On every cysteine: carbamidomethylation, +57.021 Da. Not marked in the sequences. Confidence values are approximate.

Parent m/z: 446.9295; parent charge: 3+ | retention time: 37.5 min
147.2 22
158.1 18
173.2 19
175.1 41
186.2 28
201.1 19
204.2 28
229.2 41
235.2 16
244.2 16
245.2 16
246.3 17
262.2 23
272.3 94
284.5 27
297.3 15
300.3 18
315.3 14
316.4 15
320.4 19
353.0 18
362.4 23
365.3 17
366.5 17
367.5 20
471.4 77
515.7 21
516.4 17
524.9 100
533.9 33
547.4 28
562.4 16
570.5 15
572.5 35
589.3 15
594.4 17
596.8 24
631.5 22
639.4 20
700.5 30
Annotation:
147.2 y1+ +K
246.3 y2+ +V
173.2 y3++ +V
572.5 y5+ +QV
700.5 y6+ +Q
570.5 y11++
471.4 b5+
639.4 b7+ +PA
320.4 b7++
547.4 b11++
229.2 y2-NH3+
596.8 b12++ or y12-H2O++
Suggested sequence: KAEAAPAQQVVVK
Est. probability: 99%
Mods: none
Elemental formula: C59H103N17O18
Mass error: -0.0 ppm
Share of listed intensity explained: 32%
Bonds covered: 7 of 12
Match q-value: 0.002
Protein match: AgmX/PglI C-terminal domain-containing protein (Bd1476, Q6MMZ3)
Residues: 251-263
Taxon: Bdellovibrio bacteriovorus
Neutral mass: 1337.767 Da
Residues whose order the peaks leave open: K1-A2, E3-A5, P6-A7, Q9-V10

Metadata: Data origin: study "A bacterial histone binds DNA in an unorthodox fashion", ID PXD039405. Conditions of this sample: organism: Bdellovibrio bacteriovorus; material: cells; extract: sucrose gradient top fraction (soluble cytosolic proteins); method: LTQ Orbitrap Velos, CID, 120 min stepped gradient. Proteins were cut into peptides with trypsin. MS2 fragmentation method: CID. Low-resolution MS/MS; allow 0.5 m/z on fragment masses.